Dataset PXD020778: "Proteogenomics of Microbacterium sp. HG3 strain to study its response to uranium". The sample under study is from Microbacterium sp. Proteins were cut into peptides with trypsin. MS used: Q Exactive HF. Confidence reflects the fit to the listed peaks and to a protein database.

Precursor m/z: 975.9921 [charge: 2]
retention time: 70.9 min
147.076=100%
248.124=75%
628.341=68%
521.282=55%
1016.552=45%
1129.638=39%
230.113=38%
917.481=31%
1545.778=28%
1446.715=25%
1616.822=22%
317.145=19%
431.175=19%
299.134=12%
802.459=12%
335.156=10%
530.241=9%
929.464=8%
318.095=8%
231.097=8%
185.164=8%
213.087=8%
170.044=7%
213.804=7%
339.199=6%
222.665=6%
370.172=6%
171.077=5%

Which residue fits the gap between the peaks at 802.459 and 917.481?
Difference 115.022, in line with aspartate (D) (residue mass 115.027).

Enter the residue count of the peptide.
Number of residues: 19.

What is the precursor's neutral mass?
1949.970 Da, i.e. (m/z − 1.00728) × 2.

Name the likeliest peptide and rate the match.
- IAQHAPALDVLSDDVASTQ (confidence 0.99)

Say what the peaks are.
m/z 147.076: y1
m/z 230.113: y2-H2O
m/z 231.097: y2-NH3
m/z 248.124: y2
m/z 317.145: y3-H2O
m/z 318.095: int SDD
m/z 335.156: y3
m/z 431.175: int LSDD
m/z 521.282: b5
m/z 802.459: b8
m/z 917.481: b9
m/z 1016.552: b10
m/z 1129.638: b11
m/z 1446.715: b14
m/z 1545.778: b15
m/z 1616.822: b16

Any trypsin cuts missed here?
Missed cleavages: none.

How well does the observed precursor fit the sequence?
Theory gives m/z 975.9920; the error is then +0.1 ppm.

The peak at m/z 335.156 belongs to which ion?
For m/z 335.156, the assignment is y3: the last 3 residues (STQ), charge 1+.

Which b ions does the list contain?
b5, b8, b9, b10, b11, b14, b15 and b16.